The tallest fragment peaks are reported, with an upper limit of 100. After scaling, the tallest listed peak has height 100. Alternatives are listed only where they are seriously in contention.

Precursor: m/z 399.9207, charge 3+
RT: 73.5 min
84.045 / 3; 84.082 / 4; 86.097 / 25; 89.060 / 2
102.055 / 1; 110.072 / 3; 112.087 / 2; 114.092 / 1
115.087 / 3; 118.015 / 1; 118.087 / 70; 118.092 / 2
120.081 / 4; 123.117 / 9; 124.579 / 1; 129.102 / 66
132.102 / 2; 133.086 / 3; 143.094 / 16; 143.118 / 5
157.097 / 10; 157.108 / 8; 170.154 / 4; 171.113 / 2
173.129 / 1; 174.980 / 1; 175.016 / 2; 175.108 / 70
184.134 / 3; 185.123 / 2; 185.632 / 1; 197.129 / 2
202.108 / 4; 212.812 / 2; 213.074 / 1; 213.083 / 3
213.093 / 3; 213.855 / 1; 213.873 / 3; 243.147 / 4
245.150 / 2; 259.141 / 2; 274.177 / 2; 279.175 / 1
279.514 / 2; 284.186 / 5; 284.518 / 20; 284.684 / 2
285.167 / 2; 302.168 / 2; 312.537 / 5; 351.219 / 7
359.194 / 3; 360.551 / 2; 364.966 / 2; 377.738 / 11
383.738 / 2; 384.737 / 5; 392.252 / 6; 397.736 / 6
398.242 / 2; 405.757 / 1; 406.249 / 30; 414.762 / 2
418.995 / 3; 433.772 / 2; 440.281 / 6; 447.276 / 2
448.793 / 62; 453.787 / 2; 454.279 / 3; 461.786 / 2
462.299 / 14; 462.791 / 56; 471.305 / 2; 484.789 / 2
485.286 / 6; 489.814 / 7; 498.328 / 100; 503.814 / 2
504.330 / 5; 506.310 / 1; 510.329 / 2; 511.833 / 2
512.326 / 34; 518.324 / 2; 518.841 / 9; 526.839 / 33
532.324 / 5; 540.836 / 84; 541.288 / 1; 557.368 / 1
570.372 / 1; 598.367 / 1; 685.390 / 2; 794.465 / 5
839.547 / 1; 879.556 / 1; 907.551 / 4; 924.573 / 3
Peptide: RQISIRGIVGV
Est. probability: 99%
Modifications: none
Molecular formula: C52H96N18O14
Error: +4.1 ppm
Backbone bonds with an ion: 8 of 10
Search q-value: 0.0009
Observed mass: 1196.740 Da
Ions assigned: 540.836 b10^2; 175.108 y2; 118.087 y1; 462.791 b8^2; 512.326 b9^2; 406.249 b7^2; 86.097 immonium L/I; 377.738 b6^2; 157.097 y2-H2O; 485.286 b4; 397.736 b7-NH3^2; 143.118 GI-CO internal; 532.324 b10-NH3^2; 794.465 b7-NH3; 907.551 b8-NH3; 243.147 b4^2; 924.573 b8; 84.045 immonium Q-NH3; 454.279 b8-NH3^2; 503.814 b9-NH3^2; 285.167 b2; 274.177 y3; 112.087 immonium R-NH3; 453.787 b8-H2O^2; 171.113 GI internal; 598.367 b5; 570.372 a5

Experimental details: Biological source: Homo sapiens. Sample conditions: strain: HAP1; material: cultured cells; extract: HLA class I immunopeptides (W6/32 immunoprecipitation). Digestion: none; peptides measured without protease treatment. The instrument in this experiment was Q Exactive HF; ions were fragmented by HCD.